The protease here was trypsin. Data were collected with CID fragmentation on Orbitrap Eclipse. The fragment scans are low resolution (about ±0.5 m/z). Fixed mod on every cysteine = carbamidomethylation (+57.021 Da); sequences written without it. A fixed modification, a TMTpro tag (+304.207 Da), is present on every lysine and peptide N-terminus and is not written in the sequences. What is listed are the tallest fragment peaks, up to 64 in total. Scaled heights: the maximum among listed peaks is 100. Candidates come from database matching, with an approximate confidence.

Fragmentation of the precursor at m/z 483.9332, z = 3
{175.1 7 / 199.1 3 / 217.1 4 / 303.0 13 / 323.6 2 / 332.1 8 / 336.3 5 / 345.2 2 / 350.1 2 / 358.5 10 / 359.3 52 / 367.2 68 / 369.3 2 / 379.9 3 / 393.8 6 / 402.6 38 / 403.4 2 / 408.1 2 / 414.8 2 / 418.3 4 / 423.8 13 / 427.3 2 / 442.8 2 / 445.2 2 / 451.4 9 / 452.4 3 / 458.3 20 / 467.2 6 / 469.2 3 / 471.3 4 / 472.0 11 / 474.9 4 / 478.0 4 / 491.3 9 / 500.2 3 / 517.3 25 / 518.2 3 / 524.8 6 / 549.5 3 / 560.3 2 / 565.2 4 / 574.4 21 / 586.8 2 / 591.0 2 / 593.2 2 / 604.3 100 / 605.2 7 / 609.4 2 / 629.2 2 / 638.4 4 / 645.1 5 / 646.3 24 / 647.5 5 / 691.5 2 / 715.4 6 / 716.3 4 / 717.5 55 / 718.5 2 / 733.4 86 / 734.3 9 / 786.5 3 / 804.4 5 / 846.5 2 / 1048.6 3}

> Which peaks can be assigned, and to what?
y1 +R at 175.1; y4 +DVQ at 517.3; y5 +E at 646.3; y6 +S at 733.4; y6^2 at 367.2; y7 +I at 846.5; y7^2 at 423.8; b2 +AD at 491.3; b3 +L at 604.3; b4 +I at 717.5; b4^2 at 359.3; b5 +S at 804.4; b5^2 at 402.6; b7 +ED at 1048.6; b7^2 at 524.8; b8^2 +V at 574.4; b9^2 +Q at 638.4; y6-H2O at 715.4; y6-H2O^2 at 358.5; y8-H2O^2 at 471.3; y8-NH3^2 at 472.0; b5-H2O at 786.5; b5-H2O^2 at 393.8; b6-H2O^2 at 458.3; y2 or b3^2 at 303.0; y4 isotope at 518.2; b3 isotope at 605.2; y5 isotope at 647.5; b4 isotope at 718.5; y6 isotope at 734.3

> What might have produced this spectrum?
ADLISEDVQR (99%)